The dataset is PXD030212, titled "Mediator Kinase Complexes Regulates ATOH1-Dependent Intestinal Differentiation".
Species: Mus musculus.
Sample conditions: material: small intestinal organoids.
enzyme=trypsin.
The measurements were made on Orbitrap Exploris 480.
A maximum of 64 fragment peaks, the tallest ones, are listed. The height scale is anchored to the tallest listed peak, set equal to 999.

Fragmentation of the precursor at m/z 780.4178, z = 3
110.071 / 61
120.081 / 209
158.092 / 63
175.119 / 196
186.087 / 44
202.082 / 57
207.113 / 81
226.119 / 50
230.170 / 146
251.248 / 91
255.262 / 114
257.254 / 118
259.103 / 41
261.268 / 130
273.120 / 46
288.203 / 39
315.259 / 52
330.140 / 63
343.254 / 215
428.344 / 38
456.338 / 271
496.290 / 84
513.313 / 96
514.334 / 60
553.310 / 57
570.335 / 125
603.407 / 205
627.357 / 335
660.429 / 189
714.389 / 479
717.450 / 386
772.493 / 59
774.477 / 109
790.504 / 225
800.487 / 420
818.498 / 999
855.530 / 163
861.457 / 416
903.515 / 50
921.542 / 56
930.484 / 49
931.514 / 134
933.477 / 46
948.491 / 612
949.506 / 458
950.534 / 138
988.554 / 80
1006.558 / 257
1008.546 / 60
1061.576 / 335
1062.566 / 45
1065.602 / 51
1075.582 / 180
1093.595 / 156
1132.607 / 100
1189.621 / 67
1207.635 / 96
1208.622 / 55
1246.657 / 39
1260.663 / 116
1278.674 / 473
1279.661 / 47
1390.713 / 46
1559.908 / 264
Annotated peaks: 120.081: Imm-F | 158.092: y1-17 | 175.119: y1 | 186.087: int. NA | 202.082: int. SN | 226.119: int. PGA | 230.170: whole tag | 259.103: int. GSN | 273.120: int. SNA | 288.203: y2 | 315.259: a1 | 330.140: int. GSNA | 343.254: b1 | 428.344: a2 | 456.338: b2 | 496.290: y5-17 | 513.313: y5 | 553.310: y6-17 | 570.335: y6 | 603.407: b3 | 627.357: y7 | 660.429: b4 | 714.389: y8 | 717.450: b5 | 790.504: a6 | 800.487: b6-18 | 818.498: b6 | 861.457: y9 | 930.484: y10-18 | 948.491: y10 | 988.554: b8-18 | 1006.558: b8 | 1061.576: y11 | 1065.602: a9 | 1075.582: b9-18 | 1093.595: b9 | 1132.607: y12 | 1189.621: b10-18 | 1207.635: b10 | 1246.657: y13 | 1260.663: b11-18 | 1278.674: b11 | 1390.713: y15
Ranking:
- [TMT6plex]-LIFGGTMGSNALSFSGGPGALR - 99%
Modified residues: a TMT 6/10/11-plex tag on the N-terminus
Precursor error: +0.4 ppm
Explained intensity: 78%
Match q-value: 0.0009
Protein's organism: Mus musculus
Order taken from the database: P18-A20